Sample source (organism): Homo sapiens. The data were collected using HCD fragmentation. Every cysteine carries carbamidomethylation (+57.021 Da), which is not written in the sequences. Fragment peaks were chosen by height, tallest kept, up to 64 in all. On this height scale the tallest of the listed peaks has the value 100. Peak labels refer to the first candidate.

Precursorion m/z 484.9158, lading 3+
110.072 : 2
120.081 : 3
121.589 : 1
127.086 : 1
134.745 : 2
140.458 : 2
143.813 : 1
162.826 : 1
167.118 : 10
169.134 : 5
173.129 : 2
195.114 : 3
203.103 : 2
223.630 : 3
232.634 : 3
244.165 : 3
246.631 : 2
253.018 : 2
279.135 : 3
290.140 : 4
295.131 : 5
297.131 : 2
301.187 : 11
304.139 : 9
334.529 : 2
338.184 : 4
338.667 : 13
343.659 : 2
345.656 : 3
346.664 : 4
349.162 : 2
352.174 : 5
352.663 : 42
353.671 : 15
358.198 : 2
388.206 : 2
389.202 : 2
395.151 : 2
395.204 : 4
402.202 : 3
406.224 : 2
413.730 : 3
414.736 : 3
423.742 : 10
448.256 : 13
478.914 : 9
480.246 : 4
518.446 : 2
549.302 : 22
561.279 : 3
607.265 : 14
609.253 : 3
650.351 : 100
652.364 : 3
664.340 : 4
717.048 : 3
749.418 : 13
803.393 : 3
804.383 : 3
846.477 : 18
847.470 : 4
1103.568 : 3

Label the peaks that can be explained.
244.165 y2
301.187 y3
448.256 y4
549.302 y5
650.351 y6
749.418 y7
846.477 y8
423.742 y8++
1103.568 y10
607.265 b5
304.139 b5++
352.663 b6++
803.393 b7
402.202 b7++
414.736 y8-H2O++
295.131 b5-H2O++
343.659 b6-H2O++
478.914 parent-H2O+++
203.103 TT internal
110.072 H immonium
120.081 F immonium

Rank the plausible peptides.
(ac)-LHGPCPVTTFGPK (prob. 99%)